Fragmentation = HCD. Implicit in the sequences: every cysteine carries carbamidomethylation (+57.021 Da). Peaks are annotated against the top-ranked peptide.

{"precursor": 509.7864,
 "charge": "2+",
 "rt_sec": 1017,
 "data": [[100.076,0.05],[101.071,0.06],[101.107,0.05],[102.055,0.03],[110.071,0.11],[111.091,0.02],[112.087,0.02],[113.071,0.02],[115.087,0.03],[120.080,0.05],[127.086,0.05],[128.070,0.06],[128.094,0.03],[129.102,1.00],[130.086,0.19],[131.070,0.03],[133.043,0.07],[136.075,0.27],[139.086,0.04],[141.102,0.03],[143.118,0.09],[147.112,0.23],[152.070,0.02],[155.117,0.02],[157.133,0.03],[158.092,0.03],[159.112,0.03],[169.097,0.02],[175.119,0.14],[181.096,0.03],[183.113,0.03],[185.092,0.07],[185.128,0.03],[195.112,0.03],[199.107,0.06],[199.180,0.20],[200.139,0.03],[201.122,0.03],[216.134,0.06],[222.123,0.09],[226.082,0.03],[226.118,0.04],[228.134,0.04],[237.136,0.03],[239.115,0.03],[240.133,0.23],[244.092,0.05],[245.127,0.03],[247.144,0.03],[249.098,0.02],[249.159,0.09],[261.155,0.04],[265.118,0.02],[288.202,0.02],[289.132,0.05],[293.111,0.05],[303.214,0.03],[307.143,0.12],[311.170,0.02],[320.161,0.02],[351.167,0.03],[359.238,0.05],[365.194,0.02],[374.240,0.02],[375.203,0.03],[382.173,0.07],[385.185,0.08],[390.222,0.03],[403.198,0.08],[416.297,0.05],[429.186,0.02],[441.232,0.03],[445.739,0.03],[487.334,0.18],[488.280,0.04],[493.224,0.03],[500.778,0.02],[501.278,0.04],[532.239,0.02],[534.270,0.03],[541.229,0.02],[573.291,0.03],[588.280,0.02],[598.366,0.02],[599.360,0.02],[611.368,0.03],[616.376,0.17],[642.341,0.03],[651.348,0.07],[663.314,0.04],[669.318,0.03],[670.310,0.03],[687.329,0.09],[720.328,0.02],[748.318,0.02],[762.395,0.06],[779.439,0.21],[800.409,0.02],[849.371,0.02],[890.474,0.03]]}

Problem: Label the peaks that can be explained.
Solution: 147.112: y1, 303.214: y2, 416.297: y3, 487.334: y4, 616.376: y5, 779.439: y6, 390.222: y6(2+), 240.133: b2, 403.198: b3, 532.239: b4, 129.102: y1-H2O, 130.086: y1-NH3, 598.366: y5-H2O, 222.123: b2-H2O, 385.185: b3-H2O, 375.203: a3, 500.778: precursor-H2O(2+), 501.278: precursor-NH3(2+), 101.071: Q immonium, 101.107: K immonium, 102.055: E immonium, 112.087: R-NH3 immonium, 136.075: Y immonium

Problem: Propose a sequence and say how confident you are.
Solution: (pyro)-QKYEALRK
Probability correct: 99%

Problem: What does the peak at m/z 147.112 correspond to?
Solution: The peak at m/z 147.112 is the ion y1, which here means the last residue (K), charge 1+.

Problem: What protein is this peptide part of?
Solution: Spliceosome-associated protein CWC27 homolog (CWC27, Q6UX04), residues 365 to 372.